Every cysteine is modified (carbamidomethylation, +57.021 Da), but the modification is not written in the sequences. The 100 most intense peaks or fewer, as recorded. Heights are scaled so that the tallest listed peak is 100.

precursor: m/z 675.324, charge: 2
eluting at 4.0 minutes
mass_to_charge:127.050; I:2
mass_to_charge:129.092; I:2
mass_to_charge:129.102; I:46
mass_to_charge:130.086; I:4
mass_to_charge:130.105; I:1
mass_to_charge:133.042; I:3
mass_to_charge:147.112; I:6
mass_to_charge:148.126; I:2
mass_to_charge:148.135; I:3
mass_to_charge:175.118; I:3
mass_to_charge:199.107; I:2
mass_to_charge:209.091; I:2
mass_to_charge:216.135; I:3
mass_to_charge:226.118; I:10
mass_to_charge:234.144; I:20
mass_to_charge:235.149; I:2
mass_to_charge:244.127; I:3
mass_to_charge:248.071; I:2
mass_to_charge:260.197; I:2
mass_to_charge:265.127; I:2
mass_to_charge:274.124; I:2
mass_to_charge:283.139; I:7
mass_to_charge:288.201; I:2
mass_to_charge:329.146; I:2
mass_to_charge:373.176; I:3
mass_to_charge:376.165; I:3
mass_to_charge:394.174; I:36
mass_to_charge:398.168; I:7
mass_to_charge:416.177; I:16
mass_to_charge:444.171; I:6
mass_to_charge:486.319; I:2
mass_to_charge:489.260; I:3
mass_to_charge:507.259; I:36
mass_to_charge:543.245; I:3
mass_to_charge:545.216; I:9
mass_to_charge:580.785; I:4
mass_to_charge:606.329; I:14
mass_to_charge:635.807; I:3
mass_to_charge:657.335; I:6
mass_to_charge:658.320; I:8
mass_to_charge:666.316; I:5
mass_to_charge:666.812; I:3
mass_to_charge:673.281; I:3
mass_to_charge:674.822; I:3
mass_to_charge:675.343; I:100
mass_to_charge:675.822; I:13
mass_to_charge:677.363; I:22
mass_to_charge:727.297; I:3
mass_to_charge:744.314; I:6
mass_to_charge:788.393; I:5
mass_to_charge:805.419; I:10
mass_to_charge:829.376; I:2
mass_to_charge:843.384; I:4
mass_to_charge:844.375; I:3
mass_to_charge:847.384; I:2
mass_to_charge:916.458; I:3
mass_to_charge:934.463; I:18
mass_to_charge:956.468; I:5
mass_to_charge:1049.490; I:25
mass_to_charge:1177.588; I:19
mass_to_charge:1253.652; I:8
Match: GDKDEQAVLCSK - 99%
Explained intensity: 65%
Bonds covered: 10 of 11
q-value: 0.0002
Neutral mass: 1348.633 Da
Explained peaks: {"147.112": "y1", "234.144": "y2", "394.174": "y3", "507.259": "y4", "606.329": "y5", "677.363": "y6", "805.419": "y7", "934.463": "y8", "1049.490": "y9", "1177.588": "y10", "416.177": "b4", "545.216": "b5", "673.281": "b6", "744.314": "b7", "843.384": "b8", "956.468": "b9", "129.102": "y1-H2O", "130.086": "y1-NH3", "216.135": "y2-H2O", "376.165": "y3-H2O", "788.393": "y7-NH3", "916.458": "y8-H2O", "580.785": "y10-NH3++", "283.139": "b3-H2O", "398.168": "b4-H2O", "666.316": "precursor-H2O++", "244.127": "internal DK", "248.071": "internal CS", "274.124": "internal LC", "329.146": "internal EQA", "444.171": "internal DEQA", "133.042": "imm. C(cam)", "130.105": "y1-H2O isotope", "235.149": "y2 isotope", "666.812": "precursor-H2O++ isotope"}

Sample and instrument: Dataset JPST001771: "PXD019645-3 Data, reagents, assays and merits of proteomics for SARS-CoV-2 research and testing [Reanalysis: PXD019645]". The study provides deep proteomes of cell line models used in SARS-CoV-2 research (Calu-3, Caco-2, ACE2-transfected A549, Vero E6) and follows proteome changes upon SARS-CoV-2 infection of Vero E6 cells. It also builds spectral libraries for DIA and PRM assays of viral proteins. Sample details: material: cells. Cleavage enzyme: trypsin. Instrument | Orbitrap Fusion Lumos.